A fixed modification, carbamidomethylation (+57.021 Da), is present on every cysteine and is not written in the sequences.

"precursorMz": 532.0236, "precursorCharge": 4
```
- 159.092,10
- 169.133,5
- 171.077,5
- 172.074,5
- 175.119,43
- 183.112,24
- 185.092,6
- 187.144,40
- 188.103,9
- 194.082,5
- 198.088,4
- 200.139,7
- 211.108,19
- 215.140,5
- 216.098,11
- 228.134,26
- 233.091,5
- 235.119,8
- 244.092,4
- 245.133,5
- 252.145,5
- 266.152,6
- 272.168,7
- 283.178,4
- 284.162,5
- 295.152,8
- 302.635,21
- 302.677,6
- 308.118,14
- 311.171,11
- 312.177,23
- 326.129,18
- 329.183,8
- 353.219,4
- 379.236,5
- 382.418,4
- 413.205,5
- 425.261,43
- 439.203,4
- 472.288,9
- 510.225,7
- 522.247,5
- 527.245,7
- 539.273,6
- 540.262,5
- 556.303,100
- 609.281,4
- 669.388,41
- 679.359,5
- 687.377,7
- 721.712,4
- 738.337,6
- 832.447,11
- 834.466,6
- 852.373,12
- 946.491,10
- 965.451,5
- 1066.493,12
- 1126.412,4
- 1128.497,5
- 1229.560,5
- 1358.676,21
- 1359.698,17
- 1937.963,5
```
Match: LNTIGMHPSVENYLMLHR
Assignment confidence: secure, 99%
Formula: C93H149N27O26S2; Monoisotopic mass: 2124.0609 Da; Share of listed intensity explained: 66%; Bonds covered: 10 of 17; Protein: Ndr (EmuJ_001065500, A0A068YLB9); Protein's organism: Echinococcus multilocularis; Precursor neutral mass: 2124.065 Da
Peaks accounted for: 175.119 y1+, 185.092 int(PS), 187.144 int(TI-CO), 188.103 int(NT-CO), 198.088 int(NT-H2O), 200.139 a2+, 211.108 b2-NH3+, 215.140 int(TI), 216.098 int(NT), 228.134 b2+, 235.119 int(HP), 244.092 int(EN), 245.133 int(LM), 266.152 int(PSV-H2O), 284.162 int(PSV), 295.152 y2-NH3+, 311.171 b3-H2O+, 312.177 y2+, 326.129 int(GMH), 329.183 b3+, 413.205 int(PSVE), 425.261 y3+, 527.245 int(PSVEN), 539.273 y4-NH3+, 556.303 y4+, 669.388 y5+, 832.447 y6+, 946.491 y7+, 1358.676 y11+

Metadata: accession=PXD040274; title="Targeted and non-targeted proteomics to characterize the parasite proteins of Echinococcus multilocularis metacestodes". The sample under study is from Echinococcus multilocularis. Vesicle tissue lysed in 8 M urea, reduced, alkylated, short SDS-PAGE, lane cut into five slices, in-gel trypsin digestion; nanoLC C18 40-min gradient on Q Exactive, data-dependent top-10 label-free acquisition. Experimental condition: material: metacestode vesicle tissue; method: nanoLC C18, Q Exactive, data-dependent label-free. Protease used: trypsin. Fragmentation mode: HCD.